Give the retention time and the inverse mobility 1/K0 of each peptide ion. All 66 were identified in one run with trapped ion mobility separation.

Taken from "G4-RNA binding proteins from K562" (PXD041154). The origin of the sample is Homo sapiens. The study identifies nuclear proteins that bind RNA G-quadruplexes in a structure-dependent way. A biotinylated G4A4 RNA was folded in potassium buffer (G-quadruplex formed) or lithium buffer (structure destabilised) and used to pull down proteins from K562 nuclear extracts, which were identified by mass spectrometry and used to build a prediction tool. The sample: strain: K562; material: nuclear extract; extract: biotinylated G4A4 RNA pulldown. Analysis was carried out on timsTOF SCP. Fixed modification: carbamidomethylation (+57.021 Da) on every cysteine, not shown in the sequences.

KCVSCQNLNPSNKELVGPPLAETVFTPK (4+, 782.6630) RT 28.0 min; 1/K0 = 1.024
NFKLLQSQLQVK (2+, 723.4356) RT 25.5 min; 1/K0 = 1.036
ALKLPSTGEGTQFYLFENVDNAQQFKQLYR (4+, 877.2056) RT 36.9 min; 1/K0 = 0.996
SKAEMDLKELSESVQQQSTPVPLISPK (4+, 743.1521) RT 31.9 min; 1/K0 = 0.975
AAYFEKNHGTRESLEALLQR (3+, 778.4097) RT 24.6 min; 1/K0 = 0.952
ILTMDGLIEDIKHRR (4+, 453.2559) RT 31.6 min; 1/K0 = 0.746
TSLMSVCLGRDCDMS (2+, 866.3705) RT 28.2 min; 1/K0 = 1.048
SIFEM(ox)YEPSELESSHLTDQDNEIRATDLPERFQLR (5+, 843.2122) RT 34.0 min; 1/K0 = 1.036
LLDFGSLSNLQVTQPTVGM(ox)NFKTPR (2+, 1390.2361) RT 35.8 min; 1/K0 = 1.356
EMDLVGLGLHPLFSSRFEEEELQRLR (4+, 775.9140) RT 39.3 min; 1/K0 = 1.000
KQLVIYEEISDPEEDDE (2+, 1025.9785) RT 30.0 min; 1/K0 = 1.160
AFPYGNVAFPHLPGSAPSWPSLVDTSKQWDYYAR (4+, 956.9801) RT 42.0 min; 1/K0 = 1.068
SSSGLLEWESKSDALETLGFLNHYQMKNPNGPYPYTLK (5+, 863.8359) RT 40.0 min; 1/K0 = 1.090
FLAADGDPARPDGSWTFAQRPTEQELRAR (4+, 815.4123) RT 25.2 min; 1/K0 = 1.027
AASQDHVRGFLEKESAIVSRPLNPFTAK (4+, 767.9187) RT 30.1 min; 1/K0 = 0.990
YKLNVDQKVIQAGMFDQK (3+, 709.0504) RT 25.9 min; 1/K0 = 0.958
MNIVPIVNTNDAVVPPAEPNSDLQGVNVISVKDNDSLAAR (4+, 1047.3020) RT 35.4 min; 1/K0 = 1.199
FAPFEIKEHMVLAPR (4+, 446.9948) RT 28.0 min; 1/K0 = 0.811
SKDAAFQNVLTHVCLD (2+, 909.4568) RT 31.4 min; 1/K0 = 1.097
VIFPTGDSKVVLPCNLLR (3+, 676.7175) RT 34.1 min; 1/K0 = 0.926
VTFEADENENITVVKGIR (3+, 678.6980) RT 25.3 min; 1/K0 = 0.929
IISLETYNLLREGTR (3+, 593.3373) RT 31.4 min; 1/K0 = 0.867
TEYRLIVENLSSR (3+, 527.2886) RT 26.6 min; 1/K0 = 0.785
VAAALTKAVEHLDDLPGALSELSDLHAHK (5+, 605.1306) RT 37.6 min; 1/K0 = 0.857
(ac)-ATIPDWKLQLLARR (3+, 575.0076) RT 32.4 min; 1/K0 = 0.830
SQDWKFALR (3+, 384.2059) RT 24.4 min; 1/K0 = 0.703
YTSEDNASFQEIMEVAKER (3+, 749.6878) RT 32.6 min; 1/K0 = 0.964
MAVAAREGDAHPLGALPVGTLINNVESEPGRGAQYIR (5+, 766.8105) RT 32.7 min; 1/K0 = 1.040
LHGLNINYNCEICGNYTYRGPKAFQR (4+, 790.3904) RT 25.4 min; 1/K0 = 0.969
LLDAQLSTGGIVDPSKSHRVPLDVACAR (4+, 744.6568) RT 25.9 min; 1/K0 = 0.972
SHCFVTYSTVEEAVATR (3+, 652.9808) RT 27.8 min; 1/K0 = 0.894
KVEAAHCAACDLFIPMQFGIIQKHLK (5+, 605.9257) RT 32.1 min; 1/K0 = 0.864
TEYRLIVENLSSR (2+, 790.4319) RT 26.6 min; 1/K0 = 1.017
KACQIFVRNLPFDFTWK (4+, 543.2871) RT 35.5 min; 1/K0 = 0.804
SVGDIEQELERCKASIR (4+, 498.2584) RT 27.9 min; 1/K0 = 0.794
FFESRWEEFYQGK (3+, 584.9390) RT 30.5 min; 1/K0 = 0.820
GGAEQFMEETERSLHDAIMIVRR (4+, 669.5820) RT 42.1 min; 1/K0 = 0.851
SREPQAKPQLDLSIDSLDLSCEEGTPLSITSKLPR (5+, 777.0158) RT 34.7 min; 1/K0 = 1.042
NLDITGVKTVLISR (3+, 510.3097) RT 29.3 min; 1/K0 = 0.823
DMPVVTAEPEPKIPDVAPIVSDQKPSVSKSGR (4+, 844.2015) RT 26.9 min; 1/K0 = 1.042
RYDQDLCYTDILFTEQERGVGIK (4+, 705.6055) RT 32.8 min; 1/K0 = 0.896
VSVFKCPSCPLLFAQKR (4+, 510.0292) RT 26.6 min; 1/K0 = 0.806
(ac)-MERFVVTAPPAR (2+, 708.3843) RT 28.9 min; 1/K0 = 0.986
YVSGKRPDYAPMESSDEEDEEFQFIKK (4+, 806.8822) RT 24.3 min; 1/K0 = 0.985
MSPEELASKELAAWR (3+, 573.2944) RT 37.4 min; 1/K0 = 0.833
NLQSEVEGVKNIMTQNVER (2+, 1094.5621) RT 34.5 min; 1/K0 = 1.227
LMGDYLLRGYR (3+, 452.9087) RT 28.4 min; 1/K0 = 0.772
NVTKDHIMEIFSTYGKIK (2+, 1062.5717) RT 30.6 min; 1/K0 = 1.198
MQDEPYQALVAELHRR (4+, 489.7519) RT 30.2 min; 1/K0 = 0.766
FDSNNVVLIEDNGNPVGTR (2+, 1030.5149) RT 28.0 min; 1/K0 = 1.137
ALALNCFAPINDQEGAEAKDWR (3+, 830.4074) RT 31.4 min; 1/K0 = 0.921
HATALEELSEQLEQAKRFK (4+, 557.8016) RT 31.3 min; 1/K0 = 0.813
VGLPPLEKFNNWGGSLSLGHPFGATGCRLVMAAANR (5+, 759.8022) RT 37.5 min; 1/K0 = 1.022
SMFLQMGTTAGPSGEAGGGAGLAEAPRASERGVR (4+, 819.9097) RT 25.4 min; 1/K0 = 1.030
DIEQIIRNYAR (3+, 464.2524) RT 34.7 min; 1/K0 = 0.754
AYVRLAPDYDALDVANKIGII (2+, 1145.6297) RT 40.4 min; 1/K0 = 1.267
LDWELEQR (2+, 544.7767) RT 26.2 min; 1/K0 = 0.833
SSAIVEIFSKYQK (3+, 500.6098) RT 30.6 min; 1/K0 = 0.752
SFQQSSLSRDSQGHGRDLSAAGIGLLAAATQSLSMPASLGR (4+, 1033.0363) RT 40.9 min; 1/K0 = 1.215
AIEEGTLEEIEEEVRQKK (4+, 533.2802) RT 30.1 min; 1/K0 = 0.782
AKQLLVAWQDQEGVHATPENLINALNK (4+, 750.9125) RT 34.2 min; 1/K0 = 0.969
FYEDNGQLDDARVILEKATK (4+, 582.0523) RT 30.7 min; 1/K0 = 0.858
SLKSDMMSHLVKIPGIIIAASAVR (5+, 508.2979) RT 41.3 min; 1/K0 = 0.838
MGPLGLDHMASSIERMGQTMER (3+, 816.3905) RT 35.6 min; 1/K0 = 0.953
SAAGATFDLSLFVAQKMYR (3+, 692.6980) RT 40.1 min; 1/K0 = 0.957
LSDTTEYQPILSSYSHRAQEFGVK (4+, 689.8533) RT 29.2 min; 1/K0 = 0.939